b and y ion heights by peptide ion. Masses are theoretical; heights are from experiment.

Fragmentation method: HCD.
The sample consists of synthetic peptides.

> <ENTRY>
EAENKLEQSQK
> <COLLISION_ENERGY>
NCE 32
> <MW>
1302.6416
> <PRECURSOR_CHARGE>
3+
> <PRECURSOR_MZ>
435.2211
619.305;100 = y5
362.203;92 = y3
732.389;81 = y6
490.262;67 = y4
147.113;66 = y1
487.767;39 = y8++
430.745;34 = y7++
275.171;20 = y2
552.288;19 = y9++
860.484;15 = y7
201.087;14 = b2
587.807;13 = y10++
$$$$

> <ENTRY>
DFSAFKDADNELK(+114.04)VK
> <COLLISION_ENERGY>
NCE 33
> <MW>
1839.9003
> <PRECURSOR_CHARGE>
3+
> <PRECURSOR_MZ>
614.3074
789.910;100 = y13++
488.319;61 = y3
601.403;57 = y4
263.103;45 = b2
1145.580;45 = y9
637.341;39 = y10++
710.875;38 = y11++
246.181;29 = y2
746.394;24 = y12++
844.489;23 = y6
1030.553;20 = y8
147.113;19 = y1
730.446;18 = y5
959.516;16 = y7
997.426;13 = b9
350.135;12 = b3
1273.675;10 = y10
811.362;5 = b7
882.399;5 = b8
1111.469;5 = b10
421.172;4 = b4
301.205;3 = y4++
1240.512;3 = b11
568.240;2 = b5
620.759;2 = b11++
$$$$

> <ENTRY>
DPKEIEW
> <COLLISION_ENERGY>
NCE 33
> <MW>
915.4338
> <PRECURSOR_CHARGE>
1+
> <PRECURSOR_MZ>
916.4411
470.225;100 = b4
801.414;78 = y6
583.309;40 = b5
341.182;37 = b3
712.351;26 = b6
213.087;21 = b2
704.361;17 = y5
205.097;9 = y1
334.140;7 = y2
$$$$

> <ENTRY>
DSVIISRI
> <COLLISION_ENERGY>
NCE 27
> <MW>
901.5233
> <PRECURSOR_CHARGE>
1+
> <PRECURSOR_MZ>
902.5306
787.504;100 = y7
415.219;29 = b4
771.436;20 = b7
302.135;16 = b3
528.303;9 = b5
375.235;4 = y3
288.203;3 = y2
488.319;3 = y4
$$$$

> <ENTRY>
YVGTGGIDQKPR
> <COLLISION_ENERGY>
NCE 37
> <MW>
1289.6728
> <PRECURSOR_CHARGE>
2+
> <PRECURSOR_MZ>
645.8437
1028.548;100 = y10
528.325;53 = y4
870.479;41 = y8
643.352;27 = y5
272.172;26 = y2
263.139;23 = b2
813.458;16 = y7
971.527;14 = y9
514.778;12 = y10++
435.743;10 = y8++
400.267;9 = y3
175.119;6 = y1
320.160;6 = b3
486.267;6 = y9++
756.436;6 = y6
407.233;5 = y7++
564.312;5 = y11++
1127.617;5 = y11
378.722;1 = y6++
$$$$

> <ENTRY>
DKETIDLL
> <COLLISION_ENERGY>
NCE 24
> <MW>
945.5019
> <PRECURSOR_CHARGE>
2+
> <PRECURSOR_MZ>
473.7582
702.330;100 = b6
815.415;74 = b7
132.102;69 = y1
245.186;24 = y2
587.304;20 = b5
351.669;10 = b6++
474.219;8 = b4
408.211;6 = b7++
244.129;5 = b2
360.213;4 = y3
373.172;4 = b3
$$$$

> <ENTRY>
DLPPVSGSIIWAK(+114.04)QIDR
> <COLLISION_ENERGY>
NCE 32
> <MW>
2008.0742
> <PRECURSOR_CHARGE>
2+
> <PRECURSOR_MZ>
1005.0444
890.989;100 = y15++
1030.543;13 = y7
1143.627;12 = y8
1487.797;11 = y12
1683.918;10 = y14
844.464;7 = y6
1400.765;7 = y11
842.462;6 = y14++
175.119;5 = y1
773.426;4 = y5
1256.711;3 = y9
1343.743;3 = y10
1586.865;3 = y13
229.118;2 = b2
326.171;2 = b3
531.289;2 = y4
290.146;1 = y2
744.402;1 = y12++
1606.859;1 = b14
1780.970;1 = y15
$$$$

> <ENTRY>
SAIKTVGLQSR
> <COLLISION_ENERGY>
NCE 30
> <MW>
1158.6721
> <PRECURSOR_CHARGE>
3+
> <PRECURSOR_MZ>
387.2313
390.210;100 = y3
760.431;68 = y7
560.315;60 = y5
262.151;40 = y2
175.119;37 = y1
159.076;29 = b2
659.383;26 = y6
444.767;20 = y8++
657.393;19 = b7
503.294;17 = y4
501.303;15 = b5
888.526;7 = y8
400.255;4 = b4
536.827;2 = y10++
252.150;1 = y4++
$$$$

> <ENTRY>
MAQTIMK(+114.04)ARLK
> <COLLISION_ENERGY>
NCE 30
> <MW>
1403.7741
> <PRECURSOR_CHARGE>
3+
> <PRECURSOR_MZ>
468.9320
637.374;100 = y10++
537.826;53 = y8++
860.513;46 = y6
601.856;42 = y9++
729.473;27 = y5
487.335;24 = y4
430.760;22 = y6++
203.085;21 = b2
1074.645;19 = y8
973.598;17 = y7
147.113;8 = y1
416.298;8 = y3
331.143;5 = b3
260.197;4 = y2
365.240;4 = y5++
432.191;2 = b4
244.171;1 = y4++
$$$$

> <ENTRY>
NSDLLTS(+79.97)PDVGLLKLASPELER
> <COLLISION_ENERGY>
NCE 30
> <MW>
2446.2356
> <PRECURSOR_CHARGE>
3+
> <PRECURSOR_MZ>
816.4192
818.967;100 = y15++
317.109;85 = b3
202.082;73 = b2
430.193;64 = b4
952.990;64 = y17++
1009.532;62 = y18++
902.466;40 = y16++
902.958;35 = b17++
914.494;34 = y8
801.410;32 = y7
1066.074;31 = y19++
730.373;26 = y6
543.277;22 = b5
643.341;22 = y5
712.927;20 = y13++
1123.588;18 = y20++
663.393;17 = y12++
1042.589;16 = y9
644.325;13 = b6
1325.779;11 = y12
175.119;7 = y1
1155.673;7 = y10
417.246;5 = y3
521.798;5 = y9++
578.340;4 = y10++
770.441;3 = y14++
1424.847;3 = y13
634.882;2 = y11++
304.162;1 = y2
$$$$

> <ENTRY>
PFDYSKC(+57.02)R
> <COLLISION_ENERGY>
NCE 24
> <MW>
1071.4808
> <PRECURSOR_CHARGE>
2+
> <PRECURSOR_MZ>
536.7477
828.367;100 = y6
488.221;55 = y7++
713.340;37 = y5
975.435;36 = y7
360.155;35 = b3
245.128;32 = b2
550.277;26 = y4
414.687;16 = y6++
463.245;8 = y3
335.150;7 = y2
523.219;7 = b4
175.119;5 = y1
610.251;4 = b5
357.174;3 = y5++
738.346;3 = b6
898.376;2 = b7
$$$$